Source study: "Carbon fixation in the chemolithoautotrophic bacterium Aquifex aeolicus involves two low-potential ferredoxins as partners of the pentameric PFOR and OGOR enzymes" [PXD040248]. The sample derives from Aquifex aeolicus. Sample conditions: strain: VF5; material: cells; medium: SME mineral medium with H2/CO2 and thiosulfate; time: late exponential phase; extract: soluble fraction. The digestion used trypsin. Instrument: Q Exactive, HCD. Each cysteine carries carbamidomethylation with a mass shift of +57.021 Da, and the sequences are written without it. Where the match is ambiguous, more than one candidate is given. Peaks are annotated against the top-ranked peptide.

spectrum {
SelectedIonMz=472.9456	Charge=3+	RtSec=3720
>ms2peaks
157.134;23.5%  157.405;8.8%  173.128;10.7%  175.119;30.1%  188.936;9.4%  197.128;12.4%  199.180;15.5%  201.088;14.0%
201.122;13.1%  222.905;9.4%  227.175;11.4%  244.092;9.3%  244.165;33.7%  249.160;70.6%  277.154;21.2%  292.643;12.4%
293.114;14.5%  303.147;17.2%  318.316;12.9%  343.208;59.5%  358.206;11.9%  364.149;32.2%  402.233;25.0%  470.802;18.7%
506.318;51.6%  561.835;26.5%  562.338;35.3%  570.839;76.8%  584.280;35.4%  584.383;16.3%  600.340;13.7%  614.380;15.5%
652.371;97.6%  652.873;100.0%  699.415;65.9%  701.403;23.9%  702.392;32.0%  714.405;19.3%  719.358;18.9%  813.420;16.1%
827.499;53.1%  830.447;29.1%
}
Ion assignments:
175.119,y1
343.208,y3
584.383,y5
699.415,y6
470.802,y8(2+)
506.318,y9(2+)
570.839,y10(2+)
652.371,y11(2+)
277.154,b2
561.835,y10-18(2+)
249.160,a2
201.088,internal EA
293.114,internal YE
364.149,internal YEA
562.338,y10-18(2+) 13C
652.873,y11(2+) 13C
Candidate: IYEAIKDKIPAR
How sure: 99%
Alternatives: none
Theoretical neutral mass: 1415.8136 Da
Precursor error: +0.9 ppm
Bonds covered: 8 of 11
Taxon: Aquifex aeolicus
Precursor neutral mass: 1415.815 Da